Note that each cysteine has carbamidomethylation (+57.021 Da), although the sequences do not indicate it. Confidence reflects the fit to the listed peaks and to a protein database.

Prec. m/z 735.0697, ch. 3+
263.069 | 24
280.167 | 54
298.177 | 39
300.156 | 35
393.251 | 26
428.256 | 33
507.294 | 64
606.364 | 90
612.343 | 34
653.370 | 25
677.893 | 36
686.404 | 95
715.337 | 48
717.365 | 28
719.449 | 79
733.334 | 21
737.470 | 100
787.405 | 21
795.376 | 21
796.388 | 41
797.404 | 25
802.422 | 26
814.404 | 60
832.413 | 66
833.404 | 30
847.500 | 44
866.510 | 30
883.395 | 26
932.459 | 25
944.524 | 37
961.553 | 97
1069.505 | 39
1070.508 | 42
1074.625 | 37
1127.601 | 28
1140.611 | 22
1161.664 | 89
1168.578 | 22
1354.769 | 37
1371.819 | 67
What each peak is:
280.167 PLS-H2O internal
298.177 PLS internal
393.251 y3
507.294 y4
606.364 y5
677.893 y12-NH3²⁺
686.404 y12²⁺
715.337 b7-H2O
719.449 y6
733.334 b7
814.404 b8-H2O
832.413 b8
847.500 y7
944.524 y8-NH3
961.553 y8
1074.625 y9
1161.664 y10
1354.769 y12-NH3
1371.819 y12
Candidate peptides:
1) LTSESQSVPLSLNQLVNFVK (prob. 99%)
Monoisotopic mass: 2202.1896 Da
Explained intensity: 62%
Bonds covered: 10 of 19
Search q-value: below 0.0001
Source protein: Late embryogenesis abundant-like protein (MXAN_6829, Q1CXC7)
Residues: 237-256
Organism: Myxococcus xanthus
Measured neutral mass: 2202.187 Da
Stretches of unproven order: L1-S7, P9-L10, F18-K20

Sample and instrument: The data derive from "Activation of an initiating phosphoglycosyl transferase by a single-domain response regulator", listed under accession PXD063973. The material is from Myxococcus xanthus DK 1622. The study asks how the phosphorylated single-domain response regulator EpsW activates exopolysaccharide biosynthesis in Myxococcus xanthus. It compares whole-cell proteomes of an epsW deletion mutant and wild type, and uses MiniTurbo proximity labelling (mTurbo-EpsW versus an sfGFP-mTurbo control) in wild type, difE and difD difG mutant backgrounds to find EpsW interaction partners. Sample details: strain: DK1622 background; material: cells. The digest was prepared with trypsin. Fragment spectra were generated by HCD and measured on Orbitrap Exploris 480.